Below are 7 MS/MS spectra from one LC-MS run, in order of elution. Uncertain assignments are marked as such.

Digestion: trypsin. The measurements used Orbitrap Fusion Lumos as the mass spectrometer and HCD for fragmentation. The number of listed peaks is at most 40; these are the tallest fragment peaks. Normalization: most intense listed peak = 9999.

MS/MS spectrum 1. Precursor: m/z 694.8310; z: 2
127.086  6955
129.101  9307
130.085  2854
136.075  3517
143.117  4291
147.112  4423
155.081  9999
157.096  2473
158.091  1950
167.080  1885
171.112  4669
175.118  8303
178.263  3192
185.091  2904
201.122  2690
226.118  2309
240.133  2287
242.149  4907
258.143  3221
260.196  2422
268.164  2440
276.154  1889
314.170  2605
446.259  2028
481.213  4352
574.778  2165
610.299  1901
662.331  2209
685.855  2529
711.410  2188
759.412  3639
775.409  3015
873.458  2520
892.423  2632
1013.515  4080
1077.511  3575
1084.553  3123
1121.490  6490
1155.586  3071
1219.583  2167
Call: GPLNN[+0.9840]TETDAVEK - tentative, 50%; GPLN[+0.9840]NTETDAVEK - tentative, 45%
Assignments for the leading candidate:
y1 147.11
y2 276.15
y4 446.26
y6 662.33
y8 892.42
y10 1121.49
b2 155.08
b3 268.16
y1-H2O 129.10
y1-NH3 130.09
y2-H2O 258.14
a2 127.09

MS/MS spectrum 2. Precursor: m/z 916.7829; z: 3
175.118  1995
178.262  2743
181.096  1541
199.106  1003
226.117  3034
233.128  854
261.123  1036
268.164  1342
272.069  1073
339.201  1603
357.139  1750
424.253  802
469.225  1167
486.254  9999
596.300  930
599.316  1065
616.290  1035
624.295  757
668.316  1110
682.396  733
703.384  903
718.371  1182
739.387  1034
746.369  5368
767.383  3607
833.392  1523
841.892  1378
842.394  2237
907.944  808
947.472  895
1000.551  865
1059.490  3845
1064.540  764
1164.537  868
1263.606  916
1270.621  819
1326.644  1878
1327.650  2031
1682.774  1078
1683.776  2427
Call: HAM[+15.9949]IAAGVPTVPGSDGPLPEDEETALR with an M+2 precursor - good, 90%
Modifications: oxidation on M3 | Monoisotopic mass: 2745.3280 Da | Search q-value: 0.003
Assignments:
y1 175.12
y6 718.37
y7 833.39
y9 1059.49
y12 1326.64
y16 1682.77
y16^2 841.89
b4 469.23
b7 668.32
b8 767.38
b11 1064.54
b8-CH4SO 703.38
b10-H2O 947.47
b11-CH4SO 1000.55
a8 739.39
int GPL 268.16
int PGSD 357.14
y16^2 M+1 842.39
y12 M+1 1327.65
y16 M+1 1683.78

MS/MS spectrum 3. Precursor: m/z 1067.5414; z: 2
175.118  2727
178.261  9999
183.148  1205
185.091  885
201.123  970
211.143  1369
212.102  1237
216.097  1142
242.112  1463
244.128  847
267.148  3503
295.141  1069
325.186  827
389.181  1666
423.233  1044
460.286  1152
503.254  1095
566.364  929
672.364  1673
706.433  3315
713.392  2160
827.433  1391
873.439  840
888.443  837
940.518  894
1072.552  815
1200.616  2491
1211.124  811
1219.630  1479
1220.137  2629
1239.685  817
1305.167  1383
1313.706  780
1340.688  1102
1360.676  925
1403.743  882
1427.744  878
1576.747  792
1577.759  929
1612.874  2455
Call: STQTAFANLGAALSEPDTALR - good, 90%
Modifications: none | Monoisotopic mass: 2133.0702 Da | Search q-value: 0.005 | Cleavage: one end was not made by the enzyme
Assignments:
y1 175.12
y4 460.29
y6 672.36
y8 888.44
y10 1072.55
y12 1200.62
y13 1313.71
y14 1427.74

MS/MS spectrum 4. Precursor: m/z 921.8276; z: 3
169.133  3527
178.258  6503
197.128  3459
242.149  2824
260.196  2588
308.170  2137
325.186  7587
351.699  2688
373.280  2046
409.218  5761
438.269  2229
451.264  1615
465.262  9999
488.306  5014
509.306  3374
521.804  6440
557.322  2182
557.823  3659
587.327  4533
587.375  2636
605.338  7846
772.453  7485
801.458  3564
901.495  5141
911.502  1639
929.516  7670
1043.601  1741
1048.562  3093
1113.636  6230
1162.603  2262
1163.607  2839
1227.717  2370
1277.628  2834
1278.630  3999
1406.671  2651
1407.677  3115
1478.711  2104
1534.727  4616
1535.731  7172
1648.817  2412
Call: LGHTPVPVQLAIGAEDNFEGQVDLIK with an M+3 precursor - firm, 99%
Modifications: none | Monoisotopic mass: 2759.4494 Da
Assignments:
y2 260.20
y3 373.28
y4 488.31
y5 587.38
y7 772.45
y8 901.50
y9 1048.56
y10 1162.60
y11 1277.63
y12 1406.67
y14 1534.73
b3 308.17
b4 409.22
b6 605.34
b7^2 351.70
b8 801.46
b9 929.52
b9^2 465.26
b10^2 521.80
b11 1113.64
b11^2 557.32
b6-H2O 587.33
b9-H2O 911.50
int PV-CO 169.13
int PV 197.13
int QL 242.15
int PVQ 325.19
int PVQL 438.27
int PVQLA 509.31
b11^2 M+1 557.82
y10 M+1 1163.61
y11 M+1 1278.63
y12 M+1 1407.68
y14 M+1 1535.73

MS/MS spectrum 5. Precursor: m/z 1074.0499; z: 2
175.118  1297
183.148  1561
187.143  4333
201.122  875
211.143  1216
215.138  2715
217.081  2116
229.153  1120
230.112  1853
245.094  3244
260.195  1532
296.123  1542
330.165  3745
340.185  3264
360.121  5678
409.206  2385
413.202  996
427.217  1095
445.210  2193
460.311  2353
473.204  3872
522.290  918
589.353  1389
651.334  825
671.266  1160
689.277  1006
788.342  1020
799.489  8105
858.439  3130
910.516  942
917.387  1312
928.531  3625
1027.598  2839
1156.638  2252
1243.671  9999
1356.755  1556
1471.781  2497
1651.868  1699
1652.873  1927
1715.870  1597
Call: TLDTPM[+15.9949]DISEVEPLESILK with an M+1 precursor - good, 95%
Modifications: oxidation on M6 | Monoisotopic mass: 2145.0763 Da | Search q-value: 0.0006
Assignments:
y2 260.20
y4 460.31
y5 589.35
y7 799.49
y8 928.53
y9 1027.60
y10 1156.64
y11 1243.67
y12 1356.76
y13 1471.78
y15 1715.87
y15^2 858.44
b2 215.14
b3 330.17
y8-H2O 910.52
y15-CH4SO 1651.87
b4-H2O 413.20
a2 187.14
int PL-CO 183.15
int IS 201.12
int PL 211.14
int DT 217.08
int PM[+15.9949] 245.09
int EPL 340.19
int PM[+15.9949]D 360.12
int LDTP 427.22
int PM[+15.9949]DI 473.20
int PM[+15.9949]DISE 689.28
y15-CH4SO M+1 1652.87

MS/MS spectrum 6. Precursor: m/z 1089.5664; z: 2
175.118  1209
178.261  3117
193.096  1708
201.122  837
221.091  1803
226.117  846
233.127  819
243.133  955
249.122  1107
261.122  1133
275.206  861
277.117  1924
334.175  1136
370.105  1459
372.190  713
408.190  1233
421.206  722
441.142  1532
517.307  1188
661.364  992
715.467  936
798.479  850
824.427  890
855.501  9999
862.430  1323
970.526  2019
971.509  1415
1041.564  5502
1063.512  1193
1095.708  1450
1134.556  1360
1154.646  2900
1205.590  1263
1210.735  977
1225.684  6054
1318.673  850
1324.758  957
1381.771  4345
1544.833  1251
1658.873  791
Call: EFIENYGVAIADGPLAGLTAR with an M+1 precursor - firm, 99%
Modifications: none | Monoisotopic mass: 2176.1164 Da | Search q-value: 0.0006
Assignments:
y1 175.12
y5 517.31
y8 798.48
y9 855.50
y10 970.53
y11 1041.56
y12 1154.65
y13 1225.68
y14 1324.76
y15 1381.77
y16 1544.83
y17 1658.87
b2 277.12
b3-H2O 372.19
a2 249.12
int YG-CO 193.10
int YG 221.09
int IE 243.13

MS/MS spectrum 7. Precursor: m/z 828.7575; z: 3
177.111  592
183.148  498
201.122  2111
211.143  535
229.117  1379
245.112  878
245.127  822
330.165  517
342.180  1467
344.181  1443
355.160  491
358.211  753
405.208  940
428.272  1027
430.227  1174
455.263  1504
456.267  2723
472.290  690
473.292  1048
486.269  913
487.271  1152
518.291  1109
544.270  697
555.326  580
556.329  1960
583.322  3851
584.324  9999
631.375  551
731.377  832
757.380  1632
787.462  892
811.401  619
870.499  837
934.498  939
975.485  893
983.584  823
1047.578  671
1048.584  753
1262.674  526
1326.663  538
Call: VETFSQIAPLAGFFFAGGVNPDAK with an M+1 precursor - good, 90%
Modifications: none | Monoisotopic mass: 2482.2533 Da | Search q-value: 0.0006
Assignments:
y4 430.23
y5 544.27
y8 757.38
y10 975.49
b2 229.12
b3 330.17
a2 201.12